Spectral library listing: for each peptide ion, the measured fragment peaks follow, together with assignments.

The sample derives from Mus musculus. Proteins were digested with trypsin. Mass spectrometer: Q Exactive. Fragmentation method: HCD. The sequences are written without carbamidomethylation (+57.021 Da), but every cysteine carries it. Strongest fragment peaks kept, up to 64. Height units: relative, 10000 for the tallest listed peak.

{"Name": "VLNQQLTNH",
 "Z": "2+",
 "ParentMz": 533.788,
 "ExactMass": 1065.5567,
 "productMz": [74.060, 84.045, 84.081, 86.097, 87.056, 87.079, 88.040, 101.071, 102.055, 104.053, 110.072, 112.087, 119.082, 120.081, 129.102, 130.086, 132.077, 136.076, 147.113, 156.077, 170.092, 175.119, 183.113, 185.165, 199.072, 201.124, 213.160, 216.098, 218.096, 226.083, 228.135, 229.118, 243.108, 244.093, 246.156, 270.121, 272.172, 303.177, 327.201, 353.148, 357.177, 371.167, 410.685, 450.209, 484.252, 515.258, 524.744, 579.258, 584.352, 595.285, 612.309, 644.296, 675.289, 689.300, 708.300, 709.292, 722.376, 723.342, 757.388, 820.354, 821.384, 837.399, 854.412, 960.407],
 "intensity": [945, 1462, 1266, 10000, 2045, 647, 3210, 1532, 1987, 608, 2345, 767, 826, 458, 1500, 730, 695, 820, 1002, 1909, 905, 2993, 526, 6636, 1165, 3181, 2417, 2507, 677, 1692, 514, 1393, 822, 2893, 663, 822, 3442, 557, 443, 526, 724, 2014, 498, 643, 1351, 534, 687, 1075, 2216, 442, 567, 966, 522, 543, 1366, 773, 558, 575, 840, 649, 1429, 958, 1653, 516],
 "ion": ["T immonium", "Q-NH3 immonium", "", "L/I immonium", "N immonium", "", "", "Q immonium", "", "", "H immonium", "", "", "", "", "", "", "", "", "y1", "", "", "", "a2", "", "", "b2", "", "", "", "", "", "", "", "", "y2", "", "", "b3", "", "", "y3", "", "", "y4", "", "", "", "", "y5-NH3", "y5", "", "", "", "", "", "", "y6-NH3", "", "", "", "", "y7", ""]}
Probability: 99%